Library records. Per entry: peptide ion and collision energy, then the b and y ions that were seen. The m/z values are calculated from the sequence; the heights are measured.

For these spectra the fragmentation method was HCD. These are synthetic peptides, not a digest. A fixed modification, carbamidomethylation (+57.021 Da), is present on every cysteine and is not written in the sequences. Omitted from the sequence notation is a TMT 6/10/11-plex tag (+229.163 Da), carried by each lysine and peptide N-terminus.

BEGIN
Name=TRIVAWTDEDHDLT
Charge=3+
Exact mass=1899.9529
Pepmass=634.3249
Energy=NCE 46
M/Z,height (%),ion
120.066,4,y1
233.150,1,y2
244.163,19,b2++
300.705,5,b3++
331.218,4,b1
350.239,9,b4++
385.758,16,b5++
478.798,20,b6++
487.319,8,b2
529.321,12,b7++
586.835,100,b8++
600.403,2,b3
651.356,17,b9++
699.471,5,b4
708.870,56,b10++
770.509,11,b5
956.588,4,b6
1172.662,5,b8
END

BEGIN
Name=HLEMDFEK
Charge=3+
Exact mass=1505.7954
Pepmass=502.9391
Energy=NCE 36
M/Z,height (%),ion
184.118,6,b1++
240.660,12,b2++
305.182,58,b3++
326.697,2,y3++
367.229,100,b1
370.702,8,b4++
376.276,80,y1
428.215,31,b5++
480.313,45,b2
505.318,81,y2
609.356,67,b3
652.387,45,y3
740.396,8,b4
767.414,32,y4
855.423,38,b5
898.454,11,y5
1002.492,1,b6
END

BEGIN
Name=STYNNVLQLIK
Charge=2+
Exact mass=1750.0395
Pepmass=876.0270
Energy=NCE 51
M/Z,height (%),ion
317.202,100,b1
376.276,64,y1
418.250,94,b2
489.360,24,y2
581.313,50,b3
602.444,10,y3
695.356,93,b4
730.502,2,y4
809.399,97,b5
908.468,18,b6
1021.552,5,b7
END

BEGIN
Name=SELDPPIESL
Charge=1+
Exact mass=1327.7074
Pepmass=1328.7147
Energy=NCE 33
M/Z,height (%),ion
317.202,2,b1
446.245,10,b2
558.313,3,y5
559.329,7,b3
655.366,28,y6
674.356,100,b4
771.409,4,b5
868.461,1,b6
981.545,2,b7
1110.588,2,b8
END

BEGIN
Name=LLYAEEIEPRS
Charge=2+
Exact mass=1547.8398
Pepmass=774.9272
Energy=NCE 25
M/Z,height (%),ion
343.254,24,b1
359.204,100,y3
456.338,18,b2
488.246,3,y4
601.330,11,y5
619.402,8,b3
690.439,4,b4
722.406,27,b10++
730.373,8,y6
819.481,8,b5
859.416,3,y7
930.453,4,y8
948.524,9,b6
1061.608,3,b7
1093.516,6,y9
1190.651,22,b8
1206.600,7,y10
END

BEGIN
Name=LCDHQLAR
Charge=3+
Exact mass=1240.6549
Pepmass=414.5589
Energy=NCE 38
M/Z,height (%),ion
175.119,64,y1
246.156,26,y2
312.682,12,y5++
343.254,32,b1
359.240,59,y3
370.196,3,y6++
378.189,17,b4++
442.218,18,b5++
450.211,5,y7++
487.299,68,y4
498.760,2,b6++
503.285,22,b2
534.279,2,b7++
618.312,100,b3
624.358,12,y5
739.385,3,y6
755.371,11,b4
899.415,4,y7
END

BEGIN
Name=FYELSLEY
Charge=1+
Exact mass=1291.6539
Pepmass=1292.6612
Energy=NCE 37
M/Z,height (%),ion
377.239,48,b1
540.302,40,b2
669.345,100,b3
782.429,35,b4
869.461,33,b5
982.545,4,b6
1111.587,4,b7
END

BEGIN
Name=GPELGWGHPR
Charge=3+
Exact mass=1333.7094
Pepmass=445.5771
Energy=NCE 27
M/Z,height (%),ion
175.119,4,y1
205.119,8,y3++
233.630,16,y4++
272.172,35,y2
287.192,11,b1
326.669,20,y5++
355.180,31,y6++
384.244,1,b2
409.231,16,y3
411.722,7,y7++
466.252,88,y4
513.287,100,b3
532.280,9,b8++
626.371,25,b4
652.331,26,y5
683.393,60,b5
709.353,44,y6
822.437,4,y7
869.472,4,b6
926.493,10,b7
END

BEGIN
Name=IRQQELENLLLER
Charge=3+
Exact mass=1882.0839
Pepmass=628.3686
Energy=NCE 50
M/Z,height (%),ion
175.119,100,y1
250.181,13,b2++
304.162,13,y2
314.211,7,b3++
343.254,34,b1
378.240,9,b4++
417.246,14,y3
442.761,38,b5++
499.303,7,b6++
499.355,16,b2
530.330,13,y4
563.825,32,b7++
620.846,27,b8++
627.414,15,b3
643.414,7,y5
757.457,10,y6
884.515,11,b5
886.499,7,y7
997.599,3,b6
999.583,4,y8
1126.642,7,b7
1128.626,3,y9
1240.685,8,b8
1256.684,1,y10
END

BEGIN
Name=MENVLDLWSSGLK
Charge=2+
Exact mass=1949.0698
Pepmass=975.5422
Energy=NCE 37
M/Z,height (%),ion
361.211,29,b1
376.276,54,y1
489.360,13,y2
490.253,37,b2
546.381,28,y3
604.296,60,b3
633.413,31,y4
703.365,46,b4
720.445,47,y5
816.449,24,b5
906.525,33,y6
931.476,100,b6
1019.609,35,y7
1044.560,34,b7
1134.636,18,y8
1230.639,9,b8
1247.720,15,y9
1317.671,5,b9
1346.788,4,y10
1404.703,2,b10
1460.831,5,y11
1574.809,3,b12
1589.874,4,y12
END

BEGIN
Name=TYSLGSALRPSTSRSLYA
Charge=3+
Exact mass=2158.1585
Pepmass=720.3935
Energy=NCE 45
M/Z,height (%),ion
253.118,38,y2
331.218,51,b1
494.281,36,b2
581.313,100,b3
589.840,15,b9++
609.336,6,y5
681.883,5,b11++
694.397,29,b4
696.367,9,y6
732.406,5,b12++
751.419,50,b5
775.922,9,b13++
797.415,10,y7
833.450,8,y16++
838.451,49,b6
884.447,16,y8
909.488,26,b7
981.500,72,y9
1022.572,10,b8
1321.722,4,y12
END

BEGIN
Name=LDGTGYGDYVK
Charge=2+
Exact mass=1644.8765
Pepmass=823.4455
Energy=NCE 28
M/Z,height (%),ion
343.254,26,b1
376.276,53,y1
458.281,100,b2
475.344,19,y2
515.303,10,b3
616.350,14,b4
638.407,78,y3
673.372,9,b5
810.456,19,y5
836.435,21,b6
1008.484,66,b8
1030.541,13,y7
1171.547,16,b9
1188.610,65,y9
1270.615,23,b10
1303.637,23,y10
END

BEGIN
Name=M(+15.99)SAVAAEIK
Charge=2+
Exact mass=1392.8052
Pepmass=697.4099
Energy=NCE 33
M/Z,height (%),ion
376.276,100,y1
377.206,39,b1
464.238,17,b2
489.360,80,y2
535.275,32,b3
618.402,37,y3
634.343,41,b4
689.440,61,y4
705.380,29,b5
760.477,92,y5
776.417,16,b6
859.545,42,y6
905.460,24,b7
930.582,41,y7
1017.614,46,y8
END

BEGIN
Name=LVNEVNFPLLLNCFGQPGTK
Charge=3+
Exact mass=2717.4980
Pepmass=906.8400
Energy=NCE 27
M/Z,height (%),ion
316.202,6,y4++
376.276,8,y1
442.323,2,b2
477.323,3,y2
534.345,5,y3
631.398,100,y4
685.408,12,b4
759.456,5,y5
784.477,8,b5
816.478,17,y6
837.466,5,y13++
898.520,12,b6
963.546,8,y7
1045.588,31,b7
1123.577,3,y8
1237.620,6,y9
1255.725,9,b9
1350.704,3,y10
1368.809,8,b10
1481.893,5,b11
END